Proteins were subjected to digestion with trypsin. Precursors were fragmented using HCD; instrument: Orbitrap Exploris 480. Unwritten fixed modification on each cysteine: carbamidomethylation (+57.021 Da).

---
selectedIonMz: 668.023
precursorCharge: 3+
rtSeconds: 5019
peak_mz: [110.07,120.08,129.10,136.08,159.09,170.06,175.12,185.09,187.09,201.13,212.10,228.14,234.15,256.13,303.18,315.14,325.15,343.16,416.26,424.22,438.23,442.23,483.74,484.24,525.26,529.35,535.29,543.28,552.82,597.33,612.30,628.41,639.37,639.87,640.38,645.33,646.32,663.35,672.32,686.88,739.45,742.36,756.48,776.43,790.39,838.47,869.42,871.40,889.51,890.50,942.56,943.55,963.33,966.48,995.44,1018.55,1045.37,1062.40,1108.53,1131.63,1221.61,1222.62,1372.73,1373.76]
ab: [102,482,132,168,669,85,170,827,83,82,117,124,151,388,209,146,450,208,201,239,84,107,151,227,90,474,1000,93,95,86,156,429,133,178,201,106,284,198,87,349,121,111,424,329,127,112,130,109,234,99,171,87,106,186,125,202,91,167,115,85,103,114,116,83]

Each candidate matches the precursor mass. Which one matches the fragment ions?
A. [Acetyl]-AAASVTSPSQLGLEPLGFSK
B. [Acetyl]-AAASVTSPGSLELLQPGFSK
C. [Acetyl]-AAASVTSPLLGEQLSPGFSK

Answer: B

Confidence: 99%
Ions assigned:
120.08  immonium F
129.10  y(1)-H2O
185.09  b(2)
201.13  int. VT
228.14  a(3)
234.15  y(2)
256.13  b(3)
325.15  b(4)-H2O
343.16  b(4)
424.22  b(5)-H2O
438.23  y(4)
442.23  b(5)
484.24  int. PGSLE
525.26  b(6)-H2O
535.29  y(5)
543.28  b(6)
597.33  int. PGSLEL
612.30  b(7)-H2O
645.33  y(6)-H2O
646.32  y(6)-NH3
663.35  y(6)
686.88  y(13) 2+
776.43  y(7)
889.51  y(8)
966.48  b(11)-H2O
1018.55  y(9)
1131.63  y(10)
1372.73  y(13)
Looks chimeric with: MNSQEEDEVWQVIIGAR (3+, m/z 668.66): y(1) 175.12, y(3) 303.18, y(4) 416.26, y(5) 529.35, y(6) 628.41, y(7) 756.48, y(8) 942.56, b(9) 1062.40